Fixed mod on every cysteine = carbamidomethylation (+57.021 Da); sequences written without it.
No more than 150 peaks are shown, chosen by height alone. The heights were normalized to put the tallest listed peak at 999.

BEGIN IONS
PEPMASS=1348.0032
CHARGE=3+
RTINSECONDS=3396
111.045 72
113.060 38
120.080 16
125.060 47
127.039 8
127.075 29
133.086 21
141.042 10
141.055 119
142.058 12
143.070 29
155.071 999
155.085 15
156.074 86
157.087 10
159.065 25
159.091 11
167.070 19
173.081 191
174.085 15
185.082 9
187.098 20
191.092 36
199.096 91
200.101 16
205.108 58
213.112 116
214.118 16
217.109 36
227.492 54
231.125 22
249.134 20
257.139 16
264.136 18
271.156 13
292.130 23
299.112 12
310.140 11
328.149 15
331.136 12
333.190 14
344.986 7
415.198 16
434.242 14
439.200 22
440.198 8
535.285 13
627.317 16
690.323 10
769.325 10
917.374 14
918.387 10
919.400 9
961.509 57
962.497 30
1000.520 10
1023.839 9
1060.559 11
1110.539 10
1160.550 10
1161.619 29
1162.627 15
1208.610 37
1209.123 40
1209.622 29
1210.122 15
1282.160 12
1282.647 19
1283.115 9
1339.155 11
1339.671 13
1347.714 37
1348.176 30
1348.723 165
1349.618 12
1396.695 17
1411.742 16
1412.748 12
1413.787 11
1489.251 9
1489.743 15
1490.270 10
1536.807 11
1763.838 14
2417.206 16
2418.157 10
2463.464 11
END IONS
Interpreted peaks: y2+ (333.190); y3+ (434.242); y4+ (535.285); y8+ (961.509); y9+ (1060.559); y10+ (1161.619); y12+ (1411.742); y18++ (1000.520); y20++ (1110.539); y22++ (1208.610); y23++ (1282.160); y26++ (1489.251); b2+ (292.130); b3+ (439.200); y27-H2O++ (1536.807); a2+ (264.136); F immonium (120.080); W immonium (159.091); y10+ isotope (1162.627); y12+ isotope (1412.748); y26++ isotope (1489.743)
Proposed peptides:
  QYFPETWLWDLFPVGYSGEESVHITVPDTITTWK (90%)
Precursor mass error: +9.0 ppm; Matched intensity: 11%; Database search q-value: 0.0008

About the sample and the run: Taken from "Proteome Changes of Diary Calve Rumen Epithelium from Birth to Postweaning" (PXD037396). Sample origin: Bos taurus. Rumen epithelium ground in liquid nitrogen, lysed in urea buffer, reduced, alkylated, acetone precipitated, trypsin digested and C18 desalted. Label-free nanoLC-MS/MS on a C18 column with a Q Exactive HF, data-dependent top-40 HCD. Sample conditions: strain: Holstein; material: rumen epithelium. The digestion used trypsin. Instrument: Q Exactive HF, HCD.